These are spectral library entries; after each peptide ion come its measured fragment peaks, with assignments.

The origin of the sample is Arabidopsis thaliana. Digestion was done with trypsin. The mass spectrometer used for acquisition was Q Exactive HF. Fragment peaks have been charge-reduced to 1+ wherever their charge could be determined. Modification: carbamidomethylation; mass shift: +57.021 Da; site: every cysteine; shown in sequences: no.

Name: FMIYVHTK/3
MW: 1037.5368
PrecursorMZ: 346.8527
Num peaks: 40
72.081 43 imm. V
84.081 75 imm. K-NH3
86.097 276 imm. L/I
102.092 55
104.053 95 imm. M
110.071 52 imm. H
120.081 999 imm. F
129.102 116 y1-H2O+
130.086 93 y1-NH3+
136.076 169 imm. Y
147.113 252 y1+
162.092 47
172.116 76
175.119 36
177.102 94
203.118 277
207.113 897
217.137 284
235.108 89
237.135 35 int VH
248.160 39 y2+
249.160 67
251.121 154 a2+
253.125 34
283.144 165
288.202 42
294.183 56
310.177 139
311.140 46
367.211 43 y3-H2O+
385.219 114 y3+
400.197 60 int YVH
457.245 423
482.308 91
484.288 111 y4+
488.318 88
579.362 94
604.314 132
647.351 280 y5+
760.437 78 y6+
Match probability: 0.99

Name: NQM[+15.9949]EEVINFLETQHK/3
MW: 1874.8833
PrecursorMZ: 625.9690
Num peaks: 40
129.102 113 y1-H2O+
133.061 132
136.076 181
143.118 269
159.113 111
171.113 167
173.128 79
175.119 180
183.113 69
187.107 67
187.144 109
199.180 79
201.122 86
210.025 73
215.139 96
228.134 87
233.164 111
243.108 85 b2+
262.149 91
284.170 77 y2+
399.223 83
409.221 247
508.285 314
513.277 138 y4+
516.717 76
518.800 120
591.263 158
637.332 459
642.322 267 y5+
708.368 999
747.292 118 b6+
755.408 208 y6+
756.400 78
807.438 132
808.427 102
894.467 440
902.480 159 y7+
991.491 79
1016.513 255 y8+
1251.588 558
Match probability: 0.99

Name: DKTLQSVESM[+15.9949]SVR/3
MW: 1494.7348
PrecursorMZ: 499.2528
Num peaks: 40
120.081 999
129.102 316
136.075 231
147.112 185
159.113 475
175.119 270 y1+
187.107 188
187.144 249
191.117 220
197.128 249
215.139 338
242.149 101
244.129 100 b2+
249.160 99
293.662 96 b5++
337.179 96 b6++
339.166 116
361.218 226 y3+
423.223 100
458.259 119 b4+
531.287 295 y5-CH4SO+
534.301 311
593.294 136
595.286 522 y5+
597.286 100
641.294 100
642.316 115
655.337 492 b6-H2O+
660.331 499 y6-CH4SO+
673.348 349 b6+
692.354 98
698.332 118
706.313 145 y6-H2O+
724.328 753 y6+
755.332 199
756.355 237
811.420 235
910.423 95 y8+
1170.549 420
1241.580 557
Match probability: 0.99

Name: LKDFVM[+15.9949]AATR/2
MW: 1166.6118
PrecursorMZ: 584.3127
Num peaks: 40
84.081 96 imm. K-NH3
86.097 150 imm. L/I
110.072 82
129.102 999
136.076 239
147.113 55
175.119 92 y1+
197.165 35
207.113 31
209.104 48
223.107 48
225.159 33 b2-NH3+
235.109 30
242.186 179 b2+
251.103 36
272.125 36
290.148 30
357.213 105 b3+
418.241 60 y4+
419.190 59
476.211 127
501.276 62 y5-CH4SO+
548.237 28
565.276 142 y5+
575.275 149
600.348 64 y6-CH4SO+
664.344 105 y6+
688.362 35
747.414 88 y7-CH4SO+
811.413 152 y7+
862.441 383 y8-CH4SO+
917.426 59
926.439 548 y8+
934.491 37
990.538 81 y9-CH4SO+
1004.463 68
1030.559 32
1054.535 413 y9+
1103.619 160
1167.617 809 precursor+
Match probability: 0.99

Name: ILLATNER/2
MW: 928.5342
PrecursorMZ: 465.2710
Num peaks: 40
70.066 101
72.081 238
74.061 69 imm. T
84.081 66
86.097 999 imm. L/I
102.055 33 imm. E
110.072 34
120.081 54
129.102 500
131.118 46
136.076 78
143.118 39
147.113 47
157.134 73 int LA-CO
173.128 163
175.119 102 y1+
185.128 76 int LA
185.165 193
199.180 713 a2+
201.123 105
213.159 60
221.128 49
227.175 415 b2+
242.186 45
244.166 76
261.123 49
274.121 35
314.202 47
345.683 54
430.244 43
447.201 39
519.252 108 y4+
590.289 332 y5+
627.400 61
657.361 55
690.359 181
703.373 632 y6+
717.379 75
728.444 48
816.456 96 y7+
Match probability: 0.90